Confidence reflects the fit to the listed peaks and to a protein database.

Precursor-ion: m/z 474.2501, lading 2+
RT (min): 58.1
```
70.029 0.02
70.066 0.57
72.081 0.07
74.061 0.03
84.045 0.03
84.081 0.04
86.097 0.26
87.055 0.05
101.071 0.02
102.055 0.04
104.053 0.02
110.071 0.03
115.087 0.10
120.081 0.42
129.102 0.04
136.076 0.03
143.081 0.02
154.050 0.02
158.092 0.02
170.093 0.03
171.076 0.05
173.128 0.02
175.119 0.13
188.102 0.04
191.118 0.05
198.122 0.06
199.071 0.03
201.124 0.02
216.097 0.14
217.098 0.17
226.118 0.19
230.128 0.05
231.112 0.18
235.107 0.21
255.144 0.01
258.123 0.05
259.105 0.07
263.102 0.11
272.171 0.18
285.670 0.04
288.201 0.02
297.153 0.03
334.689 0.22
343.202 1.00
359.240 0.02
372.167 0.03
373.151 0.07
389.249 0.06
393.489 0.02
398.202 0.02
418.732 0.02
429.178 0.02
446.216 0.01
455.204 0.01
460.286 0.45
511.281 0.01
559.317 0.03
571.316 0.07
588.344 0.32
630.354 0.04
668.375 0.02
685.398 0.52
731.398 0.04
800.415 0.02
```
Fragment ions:
  175.119 y1
  288.201 y2
  389.249 y3
  460.286 y4
  588.344 y5
  685.398 y6
  343.202 y6++
  263.102 b2
  158.092 y1-NH3
  571.316 y5-NH3
  285.670 y5-H2O++
  668.375 y6-NH3
  334.689 y6-NH3++
  235.107 a2
  198.122 int(PQ-CO)
  226.118 int(PQ)
  297.153 int(PQA)
  398.202 int(PQAT)
  70.066 imm P
  74.061 imm T
  84.045 imm Q-NH3
  86.097 imm L/I
  101.071 imm Q
  120.081 imm F
Shortlist:
* FDPQATLR	99%
Mods: none
Elemental formula: C42H66N12O13
Precursor mass error: -1.7 ppm
Cleavages seen: 6 of 7
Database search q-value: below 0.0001
Organism: Bacillus atrophaeus
Neutral mass: 946.486 Da
Residues the ladder does not order: F1-D2

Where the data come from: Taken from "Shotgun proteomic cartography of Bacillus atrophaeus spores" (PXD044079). The sample comes from Bacillus atrophaeus ATCC 9372. The sample: strain: ATCC 9372; material: spores; extract: SDS-PAGE single band, trypsin digest. Proteins were cut into peptides with trypsin. Note that the instrument was Q Exactive HF.